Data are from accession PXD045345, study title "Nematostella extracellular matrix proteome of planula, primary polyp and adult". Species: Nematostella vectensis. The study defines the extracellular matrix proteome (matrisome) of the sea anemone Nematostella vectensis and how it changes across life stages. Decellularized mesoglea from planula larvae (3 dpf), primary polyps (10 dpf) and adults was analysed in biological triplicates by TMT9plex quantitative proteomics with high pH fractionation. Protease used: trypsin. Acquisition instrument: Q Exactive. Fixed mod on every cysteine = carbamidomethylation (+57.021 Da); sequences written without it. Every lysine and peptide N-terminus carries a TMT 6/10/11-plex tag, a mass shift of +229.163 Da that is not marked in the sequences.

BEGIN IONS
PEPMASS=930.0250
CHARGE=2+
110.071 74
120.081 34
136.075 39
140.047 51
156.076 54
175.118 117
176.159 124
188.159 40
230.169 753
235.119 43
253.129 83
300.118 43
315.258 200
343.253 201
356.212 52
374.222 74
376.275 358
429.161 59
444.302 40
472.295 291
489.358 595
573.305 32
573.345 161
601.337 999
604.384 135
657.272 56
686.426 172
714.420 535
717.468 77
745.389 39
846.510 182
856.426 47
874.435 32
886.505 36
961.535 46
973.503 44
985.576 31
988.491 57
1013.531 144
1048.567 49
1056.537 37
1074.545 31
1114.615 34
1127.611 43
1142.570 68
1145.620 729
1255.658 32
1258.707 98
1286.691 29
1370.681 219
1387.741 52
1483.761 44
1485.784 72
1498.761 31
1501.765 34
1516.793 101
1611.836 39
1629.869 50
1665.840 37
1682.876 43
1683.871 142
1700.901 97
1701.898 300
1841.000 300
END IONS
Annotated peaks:
376.28  y1
489.36  y2
604.38  y3
717.47  y4
846.51  y5
961.54  y6
1048.57  y7
1145.62  y8
1258.71  y9
1387.74  y10
1516.79  y11
343.25  b1
472.30  b2
601.34  b3
714.42  b4
1013.53  b7
1142.57  b8
1255.66  b9
1370.68  b10
1483.76  b11
1127.61  y8-H2O
315.26  a1
444.30  a2
573.35  a3
686.43  a4
300.12  int. PSD
429.16  int. PSDE
657.27  int. PSDEID
230.17  intact tag
Match: IEEIPSDEIDLK, secure
Molecular formula: C77[13C]8H141N15[15N]2O28
Precursor error: +0.7 ppm
Share of listed intensity explained: 73%
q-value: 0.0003
Measured neutral mass: 1858.035 Da
Stretches of unproven order: none